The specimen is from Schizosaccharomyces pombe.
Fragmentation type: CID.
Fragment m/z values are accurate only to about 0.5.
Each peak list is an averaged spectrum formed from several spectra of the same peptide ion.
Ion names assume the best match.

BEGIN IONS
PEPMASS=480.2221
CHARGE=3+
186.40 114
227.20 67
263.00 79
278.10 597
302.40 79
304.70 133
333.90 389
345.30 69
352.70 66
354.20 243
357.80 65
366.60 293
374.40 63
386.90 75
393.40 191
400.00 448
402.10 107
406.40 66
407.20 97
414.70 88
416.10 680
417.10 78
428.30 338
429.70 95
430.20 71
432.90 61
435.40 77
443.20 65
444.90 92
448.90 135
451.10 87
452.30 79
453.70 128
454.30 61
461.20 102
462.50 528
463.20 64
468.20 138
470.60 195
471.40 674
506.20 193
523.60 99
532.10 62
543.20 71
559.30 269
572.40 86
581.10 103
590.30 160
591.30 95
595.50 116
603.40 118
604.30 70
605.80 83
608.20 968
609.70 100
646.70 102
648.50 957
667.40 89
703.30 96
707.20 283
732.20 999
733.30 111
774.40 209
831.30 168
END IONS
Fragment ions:
278.10 y2
304.70 y5(2+)
345.30 y6-18(2+)
354.20 y6(2+)
366.60 b6(2+)
407.20 b7-18(2+)
416.10 b7(2+)
463.20 y4-17
471.40 b8-18(2+)
506.20 b4
523.60 b9(2+)
608.20 y5
646.70 b11(2+) or y11-18(2+)
707.20 y6
732.20 b6
733.30 b6+i
831.30 b7
Ranked matches:
#1 KFDDPEVQSDMK (very high, 99%)
Modifications: none
Calculated mass: 1437.6446 Da
Protein: Probable heat shock protein ssa2 (ssa2, O59855)
Taxon: Schizosaccharomyces pombe